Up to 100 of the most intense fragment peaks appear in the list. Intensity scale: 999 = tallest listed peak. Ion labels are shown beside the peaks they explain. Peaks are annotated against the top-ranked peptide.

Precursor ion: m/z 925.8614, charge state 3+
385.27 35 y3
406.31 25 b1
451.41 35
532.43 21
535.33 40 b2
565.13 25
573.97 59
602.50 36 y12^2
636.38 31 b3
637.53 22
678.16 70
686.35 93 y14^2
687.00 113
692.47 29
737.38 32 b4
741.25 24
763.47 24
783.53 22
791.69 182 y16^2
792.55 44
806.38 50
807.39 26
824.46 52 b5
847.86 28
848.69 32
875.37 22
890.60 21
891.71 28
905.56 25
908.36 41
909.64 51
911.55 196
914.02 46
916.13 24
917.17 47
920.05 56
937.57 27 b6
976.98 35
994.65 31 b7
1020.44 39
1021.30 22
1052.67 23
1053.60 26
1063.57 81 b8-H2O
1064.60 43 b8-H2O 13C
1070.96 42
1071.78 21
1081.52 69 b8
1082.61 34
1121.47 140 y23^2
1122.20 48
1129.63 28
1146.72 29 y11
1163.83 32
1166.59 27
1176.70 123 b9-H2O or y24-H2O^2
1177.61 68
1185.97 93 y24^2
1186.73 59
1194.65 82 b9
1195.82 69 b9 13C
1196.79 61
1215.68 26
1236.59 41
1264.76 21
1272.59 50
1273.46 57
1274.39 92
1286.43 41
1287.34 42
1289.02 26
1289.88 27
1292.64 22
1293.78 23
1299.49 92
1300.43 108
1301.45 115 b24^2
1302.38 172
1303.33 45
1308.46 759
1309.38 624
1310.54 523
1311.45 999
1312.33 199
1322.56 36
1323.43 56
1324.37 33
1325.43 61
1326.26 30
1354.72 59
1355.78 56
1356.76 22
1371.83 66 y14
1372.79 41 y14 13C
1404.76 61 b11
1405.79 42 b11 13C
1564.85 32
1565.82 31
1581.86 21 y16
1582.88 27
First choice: [TMTpro]-TETTSLGSLPLPAGPPATAPARPLR (confident, 99%)
Monoisotopic mass: 2774.5615 Da | Precursor error: +0.3 ppm | Matched intensity: 21% | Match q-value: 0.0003 | Protein: Tetratricopeptide repeat protein 28 (TTC28, Q96AY4) | Position in protein: 2436-2460 | Taxon: Homo sapiens

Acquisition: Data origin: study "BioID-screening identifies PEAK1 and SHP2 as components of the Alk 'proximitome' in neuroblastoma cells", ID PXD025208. Organism: Homo sapiens. The sample: strain: neuroblastoma cell line expressing inducible ALK-BirA*; material: cells; extract: streptavidin pull-down of biotinylated proteins. The proteins had been digested by trypsin. How were the spectra acquired? On Orbitrap Fusion Lumos, using CID. The fragment scans are low resolution (about ±0.5 m/z).